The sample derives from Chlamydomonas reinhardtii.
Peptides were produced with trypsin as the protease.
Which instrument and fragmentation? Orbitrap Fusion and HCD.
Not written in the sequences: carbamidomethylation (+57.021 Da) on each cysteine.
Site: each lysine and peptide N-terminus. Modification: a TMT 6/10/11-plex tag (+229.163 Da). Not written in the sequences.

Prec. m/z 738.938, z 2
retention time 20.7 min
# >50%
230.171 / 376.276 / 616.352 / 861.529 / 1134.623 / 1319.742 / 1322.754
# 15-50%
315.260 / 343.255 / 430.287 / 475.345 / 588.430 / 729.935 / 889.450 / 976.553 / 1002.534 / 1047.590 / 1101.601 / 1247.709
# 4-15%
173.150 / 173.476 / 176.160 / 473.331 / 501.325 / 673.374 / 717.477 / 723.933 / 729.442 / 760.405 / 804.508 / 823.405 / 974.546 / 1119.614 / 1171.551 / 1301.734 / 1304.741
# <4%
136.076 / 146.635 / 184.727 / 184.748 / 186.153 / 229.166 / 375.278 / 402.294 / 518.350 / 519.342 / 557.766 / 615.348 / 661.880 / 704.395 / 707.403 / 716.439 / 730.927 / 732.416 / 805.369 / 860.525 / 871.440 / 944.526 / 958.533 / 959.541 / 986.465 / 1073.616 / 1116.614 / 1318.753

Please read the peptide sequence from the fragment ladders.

The precursor at m/z 738.938 with charge 2+ has a neutral mass of 1475.861 Da.

y ions in order from the C-terminus, measured from water plus a proton (19.018):
y1 376.276: +357.258 = K(+229.16)
y2 475.345: +99.069 = V
y3 588.430: +113.085 = L/I
y4 717.477: +129.047 = E
y5 804.508: +87.031 = S
y6 861.529: +57.021 = G
y7 976.553: +115.024 = D
y8 1047.590: +71.037 = A
y9 1134.623: +87.033 = S
What is left from the last y ion to MH+: 342.25 = L/I with the terminal +229.16

Start at 1.007 (a proton) and follow the b series from the N-terminus:
b1 343.255: +342.248 = L/I with the terminal +229.16
b2 430.287: +87.032 = S
b3 501.325: +71.038 = A
b4 616.352: +115.027 = D
b5 673.374: +57.022 = G
b6 760.405: +87.031 = S
b7 889.450: +129.045 = E
b8 1002.534: +113.084 = L/I
b9 1101.601: +99.067 = V
Remaining mass between the last b ion and MH+ - H2O: 357.26 = K(+229.16)

We match the spectrum to LSADGSELVK, calculated mass 1475.860 Da. The mass differences alone cannot distinguish L from I.

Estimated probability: 99%
Identified fragments: 376.276 [y1], 475.345 [y2], 588.430 [y3], 717.477 [y4], 804.508 [y5], 861.529 [y6], 976.553 [y7], 1047.590 [y8], 1134.623 [y9], 343.255 [b1], 430.287 [b2], 501.325 [b3], 616.352 [b4], 673.374 [b5], 760.405 [b6], 889.450 [b7], 1002.534 [b8], 1101.601 [b9], 1116.614 [y9-H2O], 871.440 [b7-H2O], 315.260 [a1], 402.294 [a2], 473.331 [a3], 732.416 [a6], 729.935 [precursor-H2O++], 230.171 [intact tag]